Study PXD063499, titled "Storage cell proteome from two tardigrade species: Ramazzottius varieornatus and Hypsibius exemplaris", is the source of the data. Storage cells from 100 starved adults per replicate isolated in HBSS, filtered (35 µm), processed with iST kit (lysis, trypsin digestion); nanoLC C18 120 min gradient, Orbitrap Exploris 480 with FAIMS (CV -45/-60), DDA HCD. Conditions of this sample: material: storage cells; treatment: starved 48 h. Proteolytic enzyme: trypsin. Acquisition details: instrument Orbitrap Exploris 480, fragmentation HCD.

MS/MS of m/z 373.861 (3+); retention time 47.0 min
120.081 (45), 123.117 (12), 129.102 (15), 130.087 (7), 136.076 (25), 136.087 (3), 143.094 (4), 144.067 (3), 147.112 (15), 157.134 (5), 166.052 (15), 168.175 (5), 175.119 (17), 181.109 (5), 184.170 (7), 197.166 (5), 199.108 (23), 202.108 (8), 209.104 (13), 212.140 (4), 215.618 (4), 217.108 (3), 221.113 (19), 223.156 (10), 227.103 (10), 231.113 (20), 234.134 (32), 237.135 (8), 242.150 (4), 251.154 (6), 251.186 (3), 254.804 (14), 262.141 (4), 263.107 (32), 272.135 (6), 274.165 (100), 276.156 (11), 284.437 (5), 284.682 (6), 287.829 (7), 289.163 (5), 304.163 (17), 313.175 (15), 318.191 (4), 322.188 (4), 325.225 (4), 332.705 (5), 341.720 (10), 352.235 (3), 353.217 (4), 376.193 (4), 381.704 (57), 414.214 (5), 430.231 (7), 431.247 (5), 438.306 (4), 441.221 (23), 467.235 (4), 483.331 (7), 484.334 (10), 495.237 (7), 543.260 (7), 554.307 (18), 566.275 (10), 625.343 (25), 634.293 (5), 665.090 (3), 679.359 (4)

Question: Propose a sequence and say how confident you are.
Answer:
1. (pyro)-QFVHALHER, 99%

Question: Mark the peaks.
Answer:
- y6^2, 381.70
- imm F, 120.08
- y5, 625.34
- y3, 441.22
- a2, 231.11
- y3^2, 221.11
- y4, 554.31
- y1, 175.12
- y2, 304.16
- y5^2, 313.18
- y6^3, 254.80
- b5, 566.28
- y7^3, 287.83
- b4, 495.24
- int. HAL, 322.19
- b6, 679.36